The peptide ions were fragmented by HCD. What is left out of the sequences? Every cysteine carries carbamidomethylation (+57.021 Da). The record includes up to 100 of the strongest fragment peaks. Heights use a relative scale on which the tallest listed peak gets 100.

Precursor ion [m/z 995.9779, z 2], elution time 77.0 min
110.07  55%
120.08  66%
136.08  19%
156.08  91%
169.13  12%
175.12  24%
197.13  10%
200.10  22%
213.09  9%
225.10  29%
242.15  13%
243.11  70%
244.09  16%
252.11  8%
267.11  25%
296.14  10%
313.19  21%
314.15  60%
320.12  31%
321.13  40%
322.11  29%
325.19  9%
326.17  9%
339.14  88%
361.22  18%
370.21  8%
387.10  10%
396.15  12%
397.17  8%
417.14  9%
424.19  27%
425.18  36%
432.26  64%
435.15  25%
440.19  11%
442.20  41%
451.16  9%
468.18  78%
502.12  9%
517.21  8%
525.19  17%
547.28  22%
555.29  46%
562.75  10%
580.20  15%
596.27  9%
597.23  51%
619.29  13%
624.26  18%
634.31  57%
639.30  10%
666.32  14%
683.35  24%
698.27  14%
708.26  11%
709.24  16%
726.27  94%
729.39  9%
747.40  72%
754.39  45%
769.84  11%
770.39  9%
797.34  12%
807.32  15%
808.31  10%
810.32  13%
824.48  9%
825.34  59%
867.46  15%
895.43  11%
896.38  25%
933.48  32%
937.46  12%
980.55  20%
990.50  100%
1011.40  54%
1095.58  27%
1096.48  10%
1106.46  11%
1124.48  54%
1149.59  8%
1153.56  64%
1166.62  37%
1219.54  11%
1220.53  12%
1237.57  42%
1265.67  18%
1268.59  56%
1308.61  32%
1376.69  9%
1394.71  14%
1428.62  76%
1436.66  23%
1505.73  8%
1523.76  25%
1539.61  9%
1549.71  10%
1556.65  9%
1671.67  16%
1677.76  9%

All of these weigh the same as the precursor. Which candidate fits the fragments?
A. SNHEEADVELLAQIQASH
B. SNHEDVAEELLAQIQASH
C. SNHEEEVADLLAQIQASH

SNHEEEVADLLAQIQASH, listed as C.

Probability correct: 99%
Peak labels: 110.07 imm H, 156.08 y1, 200.10 internal AQ, 225.10 y2-18, 242.15 internal QI, 243.11 y2, 252.11 internal NH, 267.11 internal HE, 296.14 y3-18, 313.19 internal LAQ, 314.15 y3, 321.13 b3-18, 322.11 b3-17, 339.14 b3, 370.21 internal QIQ, 396.15 internal HEE, 424.19 y4-18, 425.18 y4-17, 440.19 a4, 442.20 y4, 451.16 b4-17, 468.18 b4, 525.19 internal HEEE, 555.29 y5, 562.75 b10(2+), 580.20 b5-17, 597.23 b5, 619.29 b11(2+), 666.32 y6-17, 683.35 y6, 698.27 a6, 708.26 b6-18, 709.24 b6-17, 726.27 b6, 754.39 y7, 797.34 a7, 807.32 b7-18, 808.31 b7-17, 825.34 b7, 867.46 y8, 895.43 y16(2+), 896.38 b8, 980.55 y9, 1011.40 b9, 1095.58 y10, 1096.48 a10, 1124.48 b10, 1149.59 y11-17, 1166.62 y11, 1220.53 b11-17, 1237.57 b11, 1265.67 y12, 1308.61 b12, 1436.66 b13, 1523.76 y14